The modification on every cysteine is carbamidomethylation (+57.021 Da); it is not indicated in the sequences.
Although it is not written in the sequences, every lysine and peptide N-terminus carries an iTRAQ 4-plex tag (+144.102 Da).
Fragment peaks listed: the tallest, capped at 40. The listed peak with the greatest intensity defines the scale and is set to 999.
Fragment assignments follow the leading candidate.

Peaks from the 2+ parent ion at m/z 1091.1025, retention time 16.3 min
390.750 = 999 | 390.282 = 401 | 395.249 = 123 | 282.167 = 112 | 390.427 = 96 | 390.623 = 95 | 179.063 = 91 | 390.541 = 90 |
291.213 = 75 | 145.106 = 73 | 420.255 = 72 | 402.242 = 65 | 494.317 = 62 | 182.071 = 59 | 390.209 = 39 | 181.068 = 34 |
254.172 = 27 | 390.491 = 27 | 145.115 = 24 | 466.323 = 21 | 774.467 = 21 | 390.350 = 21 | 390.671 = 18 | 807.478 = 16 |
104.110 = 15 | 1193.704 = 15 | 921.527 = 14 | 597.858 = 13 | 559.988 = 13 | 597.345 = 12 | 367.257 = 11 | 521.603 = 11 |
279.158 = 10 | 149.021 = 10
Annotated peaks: 254.172 -> a1 | 282.167 -> b1 | 291.213 -> y1 | 367.257 -> a2 | 395.249 -> b2 | 402.242 -> y2-H2O | 420.255 -> y2 | 466.323 -> a3 | 494.317 -> b3 | 774.467 -> internal DKNK | 807.478 -> y4 | 921.527 -> y5 | 1193.704 -> y6
Putative peptide: HLVYESDKNKDEK
Est. probability: 99%
Other candidates: none found
Mods: only the fixed ones
Formula: C85[13C]12H157N23[15N]4O29
Calculated mass: 2180.1925 Da
Precursor error: -0.9 ppm
Explained intensity: 23%
Backbone bonds with an ion: 8 of 12
Source protein: Reticulocalbin-1 (RCN1, Q15293)
Residues: 287-299
Taxon: Homo sapiens
Neutral mass: 2180.190 Da
Residues whose order the peaks leave open: Y4-D7, K10-D11

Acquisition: Sample organism: Homo sapiens. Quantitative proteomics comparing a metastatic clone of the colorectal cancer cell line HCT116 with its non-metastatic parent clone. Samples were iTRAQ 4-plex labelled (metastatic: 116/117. iTRAQ 4-plex labelled peptides from HCT116 clones, SCX fractionation, reversed-phase LC-MS/MS on LTQ Orbitrap Velos with HCD (and CID) fragmentation. The sample: strain: HCT116; material: cells; health: colorectal cancer; itraq mix: metastatic clone (116, 117) vs non-metastatic parent clone (114, 115). Proteins were proteolysed with trypsin. Instrument for these spectra: LTQ Orbitrap Velos.